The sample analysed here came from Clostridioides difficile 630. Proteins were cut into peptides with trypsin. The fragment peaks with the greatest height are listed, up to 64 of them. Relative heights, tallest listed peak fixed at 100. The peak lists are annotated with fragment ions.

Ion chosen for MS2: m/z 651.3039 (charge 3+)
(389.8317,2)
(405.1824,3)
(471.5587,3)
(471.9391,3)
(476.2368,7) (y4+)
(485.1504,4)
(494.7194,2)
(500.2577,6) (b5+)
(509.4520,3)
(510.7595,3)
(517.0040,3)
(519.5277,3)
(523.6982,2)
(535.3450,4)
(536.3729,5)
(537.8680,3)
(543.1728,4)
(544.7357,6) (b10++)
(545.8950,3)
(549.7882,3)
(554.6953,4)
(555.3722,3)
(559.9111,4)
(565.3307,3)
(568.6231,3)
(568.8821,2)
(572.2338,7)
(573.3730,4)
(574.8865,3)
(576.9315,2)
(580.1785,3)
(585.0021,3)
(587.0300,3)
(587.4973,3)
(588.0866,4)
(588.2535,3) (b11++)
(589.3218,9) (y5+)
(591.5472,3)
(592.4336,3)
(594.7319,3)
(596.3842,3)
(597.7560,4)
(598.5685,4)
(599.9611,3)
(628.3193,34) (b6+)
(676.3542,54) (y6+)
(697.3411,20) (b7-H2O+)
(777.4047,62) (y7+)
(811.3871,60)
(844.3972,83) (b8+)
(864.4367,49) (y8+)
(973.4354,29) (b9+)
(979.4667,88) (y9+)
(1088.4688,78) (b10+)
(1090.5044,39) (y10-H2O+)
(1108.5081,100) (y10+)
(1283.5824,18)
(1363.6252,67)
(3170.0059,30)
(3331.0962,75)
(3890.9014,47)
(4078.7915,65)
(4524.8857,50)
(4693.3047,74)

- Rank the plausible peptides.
  RASANQSEEDSTSLEEAK
How sure: confident
Runners-up: none

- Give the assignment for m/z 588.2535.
  The signal at m/z 588.2535 corresponds to b11++, namely the first 11 residues (RASANQSEEDS), charge 2+.

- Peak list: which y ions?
  y4, y5, y6, y7, y8, y9 and y10.

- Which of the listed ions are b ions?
  b5, b6, b8, b9, b10 and b11.

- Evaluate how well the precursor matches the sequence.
  The error is +6.8 ppm relative to the theoretical m/z of 651.2995.